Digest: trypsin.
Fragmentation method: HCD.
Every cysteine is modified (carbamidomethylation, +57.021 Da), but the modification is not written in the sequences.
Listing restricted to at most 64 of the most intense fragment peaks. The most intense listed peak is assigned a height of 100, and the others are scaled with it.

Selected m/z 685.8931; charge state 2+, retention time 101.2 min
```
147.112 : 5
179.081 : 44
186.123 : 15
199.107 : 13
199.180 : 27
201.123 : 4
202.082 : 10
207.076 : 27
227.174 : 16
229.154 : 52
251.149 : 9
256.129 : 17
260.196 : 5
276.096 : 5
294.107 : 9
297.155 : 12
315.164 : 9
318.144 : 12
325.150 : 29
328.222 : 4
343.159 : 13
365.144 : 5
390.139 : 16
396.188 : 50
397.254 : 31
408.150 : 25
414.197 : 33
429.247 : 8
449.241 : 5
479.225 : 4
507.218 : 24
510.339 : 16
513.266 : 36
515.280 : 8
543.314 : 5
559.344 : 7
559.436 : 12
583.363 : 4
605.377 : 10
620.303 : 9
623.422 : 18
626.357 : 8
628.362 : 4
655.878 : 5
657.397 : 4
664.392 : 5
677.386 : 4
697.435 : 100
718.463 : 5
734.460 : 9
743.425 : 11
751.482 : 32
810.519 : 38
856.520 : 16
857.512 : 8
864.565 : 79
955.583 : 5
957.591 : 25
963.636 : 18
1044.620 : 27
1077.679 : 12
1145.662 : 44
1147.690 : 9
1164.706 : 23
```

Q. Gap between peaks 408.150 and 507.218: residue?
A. A gap of 99.068 fits valine (V), residue mass 99.068.

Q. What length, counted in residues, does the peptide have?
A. Length: 11 residues.

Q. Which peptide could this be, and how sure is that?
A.
#1 [Carbamyl]-YSNVIQLLHIK	high

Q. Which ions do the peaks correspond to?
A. y7 = 864.565 | a1 = 179.081 | y6 = 751.482 | y3 = 397.254 | b1 = 207.076 | b3 = 408.150 | b4 = 507.218 | y10 = 1164.706 | y8 = 963.636 | y5 = 623.422 | y4 = 510.339 | b3-H2O = 390.139 | y9 = 1077.679 | b5 = 620.303 | b2 = 294.107 | y10-NH3 = 1147.690 | y6-NH3 = 734.460 | y2 = 260.196 | y1 = 147.112 | b2-H2O = 276.096 | precursor-NH3^2 = 677.386 | a4 = 479.225

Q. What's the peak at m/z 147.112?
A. m/z 147.112 corresponds to y1, i.e. the last residue (K), charge 1+.

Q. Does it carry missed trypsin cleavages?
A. No missed sites.

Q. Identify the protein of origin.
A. Inositol 1,4,5-trisphosphate-gated calcium channel ITPR2 (ITPR2, Q14571), residues 117 to 127.